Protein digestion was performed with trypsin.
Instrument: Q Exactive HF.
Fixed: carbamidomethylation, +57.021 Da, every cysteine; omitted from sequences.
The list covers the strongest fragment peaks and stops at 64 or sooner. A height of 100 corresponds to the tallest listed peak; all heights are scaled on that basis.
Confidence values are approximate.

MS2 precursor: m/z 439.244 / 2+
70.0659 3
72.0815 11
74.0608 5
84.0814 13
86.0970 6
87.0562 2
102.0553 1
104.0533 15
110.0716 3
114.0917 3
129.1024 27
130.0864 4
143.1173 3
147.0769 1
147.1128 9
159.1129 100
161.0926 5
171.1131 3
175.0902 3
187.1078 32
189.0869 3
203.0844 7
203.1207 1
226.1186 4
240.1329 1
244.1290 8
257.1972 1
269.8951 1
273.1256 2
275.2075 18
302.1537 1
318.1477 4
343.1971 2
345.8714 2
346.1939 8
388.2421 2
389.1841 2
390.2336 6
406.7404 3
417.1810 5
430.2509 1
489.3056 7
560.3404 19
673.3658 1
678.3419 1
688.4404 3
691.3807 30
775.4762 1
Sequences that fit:
- SVMAVDKK (99%)
Modified residues: none
Chemical formula: C37H68N10O12S
Calculated mass: 876.4739 Da
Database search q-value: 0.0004
Observed mass: 876.473 Da
Stretches of unproven order: S1-V2
Assignments:
m/z 159.1129: a2
m/z 187.1078: b2
m/z 691.3807: y6
m/z 129.1024: y1-H2O
m/z 560.3404: y5
m/z 275.2075: y2
m/z 104.0533: Imm-M
m/z 84.0814: Imm-K-NH3
m/z 72.0815: Imm-V
m/z 147.1128: y1
m/z 346.1939: y6 2+
m/z 244.1290: DK internal
m/z 489.3056: y4
m/z 203.0844: MA internal
m/z 390.2336: y3
m/z 417.1810: MAVD internal
m/z 318.1477: b3
m/z 130.0864: y1-NH3
m/z 171.1131: AV internal
m/z 143.1173: AV-CO internal
m/z 175.0902: MA-CO internal
m/z 389.1841: b4
m/z 343.1971: VDK internal
m/z 302.1537: VMA internal
m/z 257.1972: y2-H2O
m/z 673.3658: y6-H2O